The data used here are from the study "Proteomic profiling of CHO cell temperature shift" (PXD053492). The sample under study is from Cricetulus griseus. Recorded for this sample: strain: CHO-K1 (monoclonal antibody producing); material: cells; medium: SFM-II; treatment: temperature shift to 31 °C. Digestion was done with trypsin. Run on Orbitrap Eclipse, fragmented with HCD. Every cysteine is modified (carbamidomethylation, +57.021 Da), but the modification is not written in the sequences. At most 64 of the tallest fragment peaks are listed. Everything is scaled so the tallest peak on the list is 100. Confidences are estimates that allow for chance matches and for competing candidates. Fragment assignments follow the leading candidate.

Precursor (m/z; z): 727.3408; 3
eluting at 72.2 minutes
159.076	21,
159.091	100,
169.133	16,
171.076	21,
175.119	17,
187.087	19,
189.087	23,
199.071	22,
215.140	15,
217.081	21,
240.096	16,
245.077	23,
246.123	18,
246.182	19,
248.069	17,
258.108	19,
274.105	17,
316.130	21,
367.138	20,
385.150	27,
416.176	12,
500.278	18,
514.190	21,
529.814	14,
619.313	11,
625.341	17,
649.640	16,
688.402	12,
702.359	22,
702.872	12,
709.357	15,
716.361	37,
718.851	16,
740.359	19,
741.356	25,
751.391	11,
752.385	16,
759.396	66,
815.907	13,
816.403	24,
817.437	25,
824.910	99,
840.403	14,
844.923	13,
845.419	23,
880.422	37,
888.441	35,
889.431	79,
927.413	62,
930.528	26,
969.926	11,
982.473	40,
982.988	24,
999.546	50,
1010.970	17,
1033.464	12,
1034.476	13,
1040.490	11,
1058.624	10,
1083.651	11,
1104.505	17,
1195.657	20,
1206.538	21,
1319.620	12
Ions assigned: 246.182: y2+ +VK, 688.402: y6+, 817.437: y7+ +E, 930.528: y8+ +L, 1058.624: y9+ +K, 529.814: y9++, 702.359: y12++ +SEE, 759.396: y13++ +N, 824.910: y14++ +M, 889.431: y15++ +E, 982.473: y16++ +W, 217.081: b2+ +ES, 815.907: y14-H2O++, 816.403: y14-NH3++, 880.422: y15-H2O++, 199.071: b2-H2O+, 385.150: b3-H2O+, 514.190: b4-H2O+, 189.087: a2+, 240.096: int. EQ-H2O, 258.108: int. EQ, 316.130: int. WE, 159.091: imm W
ID: ESWEMNSEEKLEQSNIVK, near certain, 99%
Chemical formula: C92H146N24O35S; Precursor neutral mass: 2179.001 Da